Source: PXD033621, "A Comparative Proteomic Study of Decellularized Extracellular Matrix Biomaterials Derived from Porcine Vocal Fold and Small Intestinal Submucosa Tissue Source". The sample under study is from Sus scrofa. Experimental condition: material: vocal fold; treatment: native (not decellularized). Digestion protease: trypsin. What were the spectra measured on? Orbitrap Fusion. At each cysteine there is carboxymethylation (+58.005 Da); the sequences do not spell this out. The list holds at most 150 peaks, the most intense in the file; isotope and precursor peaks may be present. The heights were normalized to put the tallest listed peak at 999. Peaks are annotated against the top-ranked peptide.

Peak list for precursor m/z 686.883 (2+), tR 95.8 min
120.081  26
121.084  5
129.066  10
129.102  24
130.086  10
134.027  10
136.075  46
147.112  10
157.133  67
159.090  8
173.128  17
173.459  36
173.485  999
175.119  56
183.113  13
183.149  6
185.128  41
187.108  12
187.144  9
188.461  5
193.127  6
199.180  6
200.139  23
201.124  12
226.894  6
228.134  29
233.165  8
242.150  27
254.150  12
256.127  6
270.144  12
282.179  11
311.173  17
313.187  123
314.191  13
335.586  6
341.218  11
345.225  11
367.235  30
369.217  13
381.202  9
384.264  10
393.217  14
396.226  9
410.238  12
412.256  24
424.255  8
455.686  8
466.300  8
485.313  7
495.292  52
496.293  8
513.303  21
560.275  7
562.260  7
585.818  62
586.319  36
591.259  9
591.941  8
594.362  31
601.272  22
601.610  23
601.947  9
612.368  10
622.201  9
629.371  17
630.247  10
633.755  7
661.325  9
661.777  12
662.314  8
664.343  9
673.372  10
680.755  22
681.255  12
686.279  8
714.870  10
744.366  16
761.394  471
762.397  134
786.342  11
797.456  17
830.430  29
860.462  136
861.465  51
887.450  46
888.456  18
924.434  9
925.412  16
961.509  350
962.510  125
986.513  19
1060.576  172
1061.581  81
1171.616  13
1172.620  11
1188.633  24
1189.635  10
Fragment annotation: 175.119 = y1 +R, 664.343 = y5, 761.394 = y6 +P, 381.202 = y6^2+, 860.462 = y7 +V, 961.509 = y8 +T, 1060.576 = y9 +V, 1188.633 = y10 +Q, 185.128 = b2 +AL, 313.187 = b3 +Q, 412.256 = b4 +V, 513.303 = b5 +T, 612.368 = b6 +V, 744.366 = y6-NH3, 1171.616 = y10-NH3, 585.818 = y10-H2O^2+, 495.292 = b5-H2O, 594.362 = b6-H2O, 157.133 = a2, 173.128 = VT-CO internal, 183.113 = VT-H2O internal, 200.139 = QV-CO internal, 201.124 = VT internal, 228.134 = QV internal, 242.150 = LQ internal, 311.173 = VPN internal, 341.218 = LQV internal, 120.081 = imm. F, 121.084 = imm. F M+1, 314.191 = b3 M+1, 496.293 = b5-H2O M+1, 586.319 = y10-H2O^2+ M+1, 762.397 = y6 M+1, 861.465 = y7 M+1, 962.510 = y8 M+1, 1061.581 = y9 M+1, 1172.620 = y10-NH3 M+1, 1189.635 = y10 M+1
Plausible peptides:
1) ALQVTVPNFLDR 99%
PTMs: none; Elemental formula: C62H101N17O18; Calculated mass: 1371.7510 Da; Cleavages seen: 7 of 11; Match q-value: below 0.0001; Observed mass: 1371.751 Da